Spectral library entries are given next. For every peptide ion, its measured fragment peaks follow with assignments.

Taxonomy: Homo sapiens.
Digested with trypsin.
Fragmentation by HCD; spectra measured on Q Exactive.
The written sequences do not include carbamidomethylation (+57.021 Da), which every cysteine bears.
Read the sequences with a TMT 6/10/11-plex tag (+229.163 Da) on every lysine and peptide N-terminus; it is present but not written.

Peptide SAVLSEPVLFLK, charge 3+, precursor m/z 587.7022
120.081  16 "imm F"
169.133  35 "internal PV-CO"
176.160  2
183.113  3
188.160  2
197.129  24 "internal PV"
199.072  7 "internal SE-H2O"
217.082  4 "internal SE"
227.102  1 "internal EP"
230.170  25 "cleaved tag"
233.165  12 "internal LF-CO"
248.181  2
261.159  4 "internal LF"
280.165  1
289.207  2 "a1"
300.700  2
310.213  7 "internal PVL"
314.135  1 "internal SEP"
317.202  7 "b1"
331.254  1
335.210  11
344.215  3
359.249  2 "y1-NH3"
360.244  5 "a2"
370.229  2 "b2-H2O"
375.272  3
376.276  78 "y1"
387.236  1
388.239  27 "b2"
399.732  10
408.736  1
429.286  1
448.257  2
457.261  2
459.313  11 "a3"
486.307  2
487.308  65 "b3"
488.357  3
489.360  71 "y2"
572.397  3 "a4"
599.390  2
600.392  49 "b4"
635.425  3
636.428  70 "y3"
643.434  1
657.414  1
659.428  3 "a5"
668.411  2
669.413  33 "b5-H2O"
686.420  2
687.424  32 "b5"
749.512  37 "y4"
770.459  4
788.471  16 "a6"
798.456  23 "b6-H2O"
815.464  4
816.466  100 "b6"
848.582  6 "y5"
913.518  9 "b7"
945.634  5 "y6"
984.594  3 "a8"
994.580  2 "b8-H2O"
1012.587  16 "b8"
1125.671  2 "b9"
Match confidence: 99%

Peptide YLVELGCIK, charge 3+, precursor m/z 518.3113
120.081  5
133.043  12 "imm C(cam)"
155.118  1
161.038  1
167.055  3
171.113  2 "internal LG"
173.150  2
176.159  2
186.153  2
188.140  2
188.160  2
190.065  2 "internal GC-CO"
197.129  2
201.033  4
201.106  1
215.139  3
218.059  7 "internal GC"
225.123  2
228.117  1
229.101  3
230.170  40 "cleaved tag"
239.094  1
240.134  3
245.181  7 "y2++"
246.127  11
248.181  4
281.050  1
299.062  15
303.149  1
316.193  1
331.143  2 "internal LGC"
331.254  3
344.976  5
359.028  2
359.249  2 "y1-NH3"
365.239  12 "a1"
375.272  3
376.276  100 "y1"
386.259  2
393.233  44 "b1"
415.036  1
447.313  2
478.323  10 "a2"
488.359  1
489.360  57 "y2"
505.314  1
506.318  66 "b2"
543.370  1
577.391  8 "a3"
594.382  1
604.389  1
605.386  54 "b3"
649.391  15 "y3"
697.394  1
706.413  25 "y4"
733.423  2
734.429  82 "b4"
801.509  2
819.504  3 "y5"
829.500  1 "b5-H2O"
847.512  8 "b5"
904.533  8 "b6"
973.556  4
1036.566  2
Match confidence: 99%

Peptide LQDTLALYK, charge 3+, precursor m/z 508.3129
120.081  4
136.076  23 "imm Y"
157.134  10 "internal LA-CO"
171.077  2
173.150  1
176.160  3
185.129  3 "internal LA"
188.160  2
199.072  3
222.163  2
230.170  36 "cleaved tag"
248.181  6
249.159  4
270.173  2 "y2++"
282.108  1
293.674  1
312.682  2
315.260  8 "a1"
317.674  1
321.195  6
326.679  3
330.200  3
331.255  2
335.192  7
343.255  22 "b1"
343.706  2
344.197  3
359.250  2 "y1-NH3"
360.281  4
375.273  3
376.276  72 "y1"
377.737  3
386.260  2
412.219  3
443.318  3 "a2"
471.313  21 "b2"
473.329  3
488.341  2
496.272  2
514.356  4
521.330  1 "y2-H2O"
538.338  5
539.340  100 "y2"
569.315  2 "b3-NH3"
585.337  4
586.340  77 "b3"
643.359  11
652.424  28 "y3"
659.394  10 "a4"
669.378  31 "b4-H2O"
686.384  4
687.388  73 "b4"
723.461  18 "y4"
728.450  2
756.445  3
772.478  12 "a5"
782.461  4 "b5-H2O"
799.472  3
800.473  40 "b5"
836.544  1 "y5"
843.516  3 "a6"
870.509  1
871.510  27 "b6"
984.594  2 "b7"
Match confidence: 99%

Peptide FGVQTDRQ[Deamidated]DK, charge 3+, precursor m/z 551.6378
120.081  8 "imm F"
136.076  8
158.092  3
171.076  3
175.119  13
186.153  3
188.160  6
195.077  3
212.103  5
229.167  2
230.170  100 "cleaved tag"
245.181  10
248.180  37
287.191  3
330.256  7
345.195  3
376.275  44 "y1"
377.239  3 "b1"
380.211  6 "y4-NH3++"
388.726  17 "y4++"
419.189  3
434.260  12 "b2"
452.304  2
452.807  6
466.301  8
466.803  9
473.327  2
477.323  9
491.303  8 "y2"
495.302  3
505.332  8 "a3"
523.346  2
533.329  16 "b3"
536.343  6
545.349  3
557.303  13
565.311  3
607.369  3
620.347  7 "y3"
621.836  16
623.831  3
638.837  6 "y9++"
639.324  8 "b9++"
648.324  7
661.385  3 "b4"
668.833  3
677.365  9
691.362  7
712.367  2
739.381  6
739.960  5
746.960  3
747.464  16
747.890  15
748.390  25
748.967  26
749.898  19
877.460  9 "b6"
945.573  2
965.554  2
1087.546  7
1336.654  3
1338.646  6
1342.810  3
Match confidence: 99%